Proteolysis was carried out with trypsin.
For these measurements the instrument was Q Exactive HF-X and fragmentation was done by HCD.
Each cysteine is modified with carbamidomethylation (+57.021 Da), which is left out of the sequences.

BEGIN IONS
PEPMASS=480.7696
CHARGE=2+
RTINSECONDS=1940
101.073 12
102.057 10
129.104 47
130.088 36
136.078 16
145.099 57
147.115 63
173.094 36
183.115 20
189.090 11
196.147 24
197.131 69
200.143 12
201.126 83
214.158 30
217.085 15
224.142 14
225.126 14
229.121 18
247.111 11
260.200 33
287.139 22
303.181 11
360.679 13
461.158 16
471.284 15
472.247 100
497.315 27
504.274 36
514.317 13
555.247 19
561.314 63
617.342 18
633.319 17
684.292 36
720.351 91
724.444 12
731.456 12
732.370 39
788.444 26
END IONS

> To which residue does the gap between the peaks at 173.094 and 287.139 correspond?
Gap of 114.045 observed, consistent with residue mass 114.043 for asparagine (N).

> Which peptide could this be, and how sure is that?
#1 TANIPM(ox)AVK | 0.99

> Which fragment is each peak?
[(129.10, "y1-H2O"), (130.09, "y1-NH3"), (145.10, "a2"), (147.12, "y1"), (173.09, "b2"), (287.14, "b3"), (497.32, "y5-CH4SO"), (561.31, "y5"), (724.44, "y7-CH4SO"), (788.44, "y7")]

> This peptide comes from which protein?
Acetaldehyde dehydrogenase (Acetylating) (RAK27_04075, A0AAW9K6A1, Carnobacterium maltaromaticum), residues 229 to 237.

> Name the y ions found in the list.
y1, y5 and y7.

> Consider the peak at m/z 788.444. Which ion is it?
The peak at m/z 788.444 is the ion y7, which here means the last 7 residues (NIPMAVK), charge 1+.